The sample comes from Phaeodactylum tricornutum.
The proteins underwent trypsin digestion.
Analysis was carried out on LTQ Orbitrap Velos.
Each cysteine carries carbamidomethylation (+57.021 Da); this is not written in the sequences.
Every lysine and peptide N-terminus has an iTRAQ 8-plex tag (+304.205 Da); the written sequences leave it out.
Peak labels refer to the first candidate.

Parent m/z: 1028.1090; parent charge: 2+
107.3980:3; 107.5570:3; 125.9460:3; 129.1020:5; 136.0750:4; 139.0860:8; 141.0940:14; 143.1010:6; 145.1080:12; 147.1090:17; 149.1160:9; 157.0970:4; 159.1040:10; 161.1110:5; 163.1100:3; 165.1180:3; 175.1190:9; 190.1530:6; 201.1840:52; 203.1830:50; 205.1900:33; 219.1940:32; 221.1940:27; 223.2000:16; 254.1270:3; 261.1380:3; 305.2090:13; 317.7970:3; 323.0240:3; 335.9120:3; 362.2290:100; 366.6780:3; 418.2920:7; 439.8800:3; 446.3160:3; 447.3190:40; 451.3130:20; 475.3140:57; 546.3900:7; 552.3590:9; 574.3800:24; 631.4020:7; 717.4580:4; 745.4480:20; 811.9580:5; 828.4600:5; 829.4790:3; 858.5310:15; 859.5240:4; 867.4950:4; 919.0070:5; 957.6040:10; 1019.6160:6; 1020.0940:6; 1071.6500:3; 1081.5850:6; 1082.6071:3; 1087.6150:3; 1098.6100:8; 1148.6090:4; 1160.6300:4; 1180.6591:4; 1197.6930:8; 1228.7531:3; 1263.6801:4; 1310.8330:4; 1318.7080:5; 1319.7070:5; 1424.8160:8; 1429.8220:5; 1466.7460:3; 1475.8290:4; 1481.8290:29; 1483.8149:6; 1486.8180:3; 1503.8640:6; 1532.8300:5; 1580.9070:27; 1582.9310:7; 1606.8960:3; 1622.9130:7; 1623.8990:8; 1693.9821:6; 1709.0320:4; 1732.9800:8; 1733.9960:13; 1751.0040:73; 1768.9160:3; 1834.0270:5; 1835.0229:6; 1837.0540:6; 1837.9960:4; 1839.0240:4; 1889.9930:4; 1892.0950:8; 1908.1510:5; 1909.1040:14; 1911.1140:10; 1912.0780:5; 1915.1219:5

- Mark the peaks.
  451.3130 is y1, 552.3590 is y2, 1098.6100 is y6, 1197.6930 is y7, 1424.8160 is y9, 1481.8290 is y10, 1580.9070 is y11, 1693.9821 is y12, 362.2290 is b1, 475.3140 is b2, 574.3800 is b3, 631.4020 is b4, 745.4480 is b5, 858.5310 is b6, 957.6040 is b7, 1071.6500 is b8, 1503.8640 is b11, 1081.5850 is y6-NH3, 1180.6591 is y7-NH3, 1486.8180 is b11-NH3, 447.3190 is a2, 546.3900 is a3, 1019.6160 is precursor-NH3(2+), 305.2090 is cleaved tag

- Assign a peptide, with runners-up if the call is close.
  1. GIVGNIVNRFETK (firm, 99%)